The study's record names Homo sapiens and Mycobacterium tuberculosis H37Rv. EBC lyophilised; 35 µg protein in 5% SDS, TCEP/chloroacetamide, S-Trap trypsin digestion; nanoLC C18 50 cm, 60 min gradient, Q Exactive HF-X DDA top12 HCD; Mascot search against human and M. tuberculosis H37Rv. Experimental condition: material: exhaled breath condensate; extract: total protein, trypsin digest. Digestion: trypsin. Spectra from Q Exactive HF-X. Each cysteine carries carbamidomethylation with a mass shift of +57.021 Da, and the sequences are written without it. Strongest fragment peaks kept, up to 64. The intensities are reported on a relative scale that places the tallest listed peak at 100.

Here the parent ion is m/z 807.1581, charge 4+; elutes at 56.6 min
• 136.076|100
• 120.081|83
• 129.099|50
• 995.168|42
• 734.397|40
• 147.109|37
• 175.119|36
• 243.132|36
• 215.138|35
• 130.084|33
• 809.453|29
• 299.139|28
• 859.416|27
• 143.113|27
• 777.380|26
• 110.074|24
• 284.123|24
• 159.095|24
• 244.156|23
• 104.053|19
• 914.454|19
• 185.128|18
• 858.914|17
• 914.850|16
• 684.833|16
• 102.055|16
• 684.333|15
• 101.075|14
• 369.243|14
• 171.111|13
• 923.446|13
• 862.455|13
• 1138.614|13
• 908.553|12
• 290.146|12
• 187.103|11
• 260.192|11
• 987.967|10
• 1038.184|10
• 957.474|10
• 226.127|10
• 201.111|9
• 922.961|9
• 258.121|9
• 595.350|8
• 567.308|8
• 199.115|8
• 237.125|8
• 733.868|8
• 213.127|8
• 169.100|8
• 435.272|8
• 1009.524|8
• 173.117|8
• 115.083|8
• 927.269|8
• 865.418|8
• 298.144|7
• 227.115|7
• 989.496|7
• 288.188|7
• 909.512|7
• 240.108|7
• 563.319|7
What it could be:
* LELELRPTGEIEQYSVSATYELQREDR isolated at M+1 (fair)
* LELELRPTGEIEQ[+0.9840]YSVSATYELQREDR (speculative)
Annotation, assuming the first: 102.055 = imm. E; 136.076 = imm. Y; 175.119 = y1; 215.138 = a2; 243.132 = b2; 290.146 = y2; 684.333 = y11^2+; 684.833 = y11^2+ 13C; 733.868 = y12^2+; 777.380 = y13^2+; 858.914 = y14^2+; 859.416 = y14^2+ 13C; 1138.614 = b10